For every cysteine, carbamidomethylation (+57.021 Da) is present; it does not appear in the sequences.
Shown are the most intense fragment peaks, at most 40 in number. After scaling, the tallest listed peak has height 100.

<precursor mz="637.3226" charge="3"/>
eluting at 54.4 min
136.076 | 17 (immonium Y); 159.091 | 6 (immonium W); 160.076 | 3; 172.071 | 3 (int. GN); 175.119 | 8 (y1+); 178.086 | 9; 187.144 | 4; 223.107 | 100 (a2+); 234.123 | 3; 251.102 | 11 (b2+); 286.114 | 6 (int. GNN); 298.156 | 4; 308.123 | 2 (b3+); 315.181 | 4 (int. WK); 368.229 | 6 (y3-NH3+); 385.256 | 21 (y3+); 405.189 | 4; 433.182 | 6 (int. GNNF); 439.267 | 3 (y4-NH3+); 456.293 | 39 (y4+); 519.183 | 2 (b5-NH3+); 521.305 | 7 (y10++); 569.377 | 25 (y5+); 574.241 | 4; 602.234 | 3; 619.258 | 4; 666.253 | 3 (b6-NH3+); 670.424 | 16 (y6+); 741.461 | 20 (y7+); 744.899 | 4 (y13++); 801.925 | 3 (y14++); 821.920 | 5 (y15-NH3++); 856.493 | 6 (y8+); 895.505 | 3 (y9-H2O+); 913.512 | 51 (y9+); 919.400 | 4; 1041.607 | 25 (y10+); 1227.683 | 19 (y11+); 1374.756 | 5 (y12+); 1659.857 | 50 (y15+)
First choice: SYGNNFWKGDATIAPLR
Reliability: 0.99
Runners-up: n/a
Modifications: none; Chemical formula: C87H128N24O25; Theoretical neutral mass: 1908.9482 Da; Mass error: -1.2 ppm; Backbone bonds with an ion: 14 of 16; Species: Sordaria macrospora; Precursor neutral mass: 1908.946 Da; Order not shown by the fragments: S1-Y2, P15-L16

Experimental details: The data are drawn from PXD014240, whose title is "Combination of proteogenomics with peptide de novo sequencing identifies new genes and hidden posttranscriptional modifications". The specimen is from Sordaria macrospora. Conditions of this sample: strain: R19027 (wild type); genotype: wild type; genome: PRJNA391581; material: mycelium; time: 7 days; medium: BMM liquid medium; method: trypsin digestion, pH 8. Protease used: trypsin.